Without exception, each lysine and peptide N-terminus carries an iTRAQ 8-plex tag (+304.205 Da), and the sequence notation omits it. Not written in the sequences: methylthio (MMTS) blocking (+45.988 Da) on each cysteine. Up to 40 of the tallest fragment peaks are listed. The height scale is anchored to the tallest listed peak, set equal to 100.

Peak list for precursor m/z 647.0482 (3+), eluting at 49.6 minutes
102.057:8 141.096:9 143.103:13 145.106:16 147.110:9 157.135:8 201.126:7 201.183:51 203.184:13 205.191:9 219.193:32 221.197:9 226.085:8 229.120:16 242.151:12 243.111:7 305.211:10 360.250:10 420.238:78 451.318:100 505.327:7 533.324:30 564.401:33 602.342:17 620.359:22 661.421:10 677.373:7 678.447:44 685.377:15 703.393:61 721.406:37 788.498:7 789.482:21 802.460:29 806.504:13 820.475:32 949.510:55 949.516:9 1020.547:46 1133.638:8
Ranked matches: {"DLSTVEALQNLK": "99%"}
Molecular formula: C71[13C]14H147N21[15N]2O27
Monoisotopic mass: 1938.1247 Da
Error: -1.0 ppm
Share of listed intensity explained: 72%
Bonds covered: 11 of 11
Protein match: Acidic leucine-rich nuclear phosphoprotein 32 family member E (ANP32E, Q9BTT0)
Residues: 102-113
Taxon: Homo sapiens
Interpreted peaks: 102.057 -> imm E, 201.126 -> LS internal, 229.120 -> VE internal, 242.151 -> LQ internal, 243.111 -> QN internal, 305.211 -> intact tag, 420.238 -> b(1), 451.318 -> y(1), 505.327 -> a(2), 533.324 -> b(2), 564.401 -> y(2), 602.342 -> b(3)-18, 620.359 -> b(3), 661.421 -> y(3)-17, 678.447 -> y(3), 703.393 -> b(4)-18, 721.406 -> b(4), 788.498 -> y(4)-18, 789.482 -> y(4)-17, 802.460 -> b(5)-18, 806.504 -> y(4), 820.475 -> b(5), 949.516 -> b(6), 1020.547 -> b(7), 1133.638 -> b(8)

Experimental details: Source species: Homo sapiens. Experimental condition: strain: Calu-3; material: cells. Cleavage enzyme: trypsin. The experiment used TripleTOF 5600 as its mass spectrometer.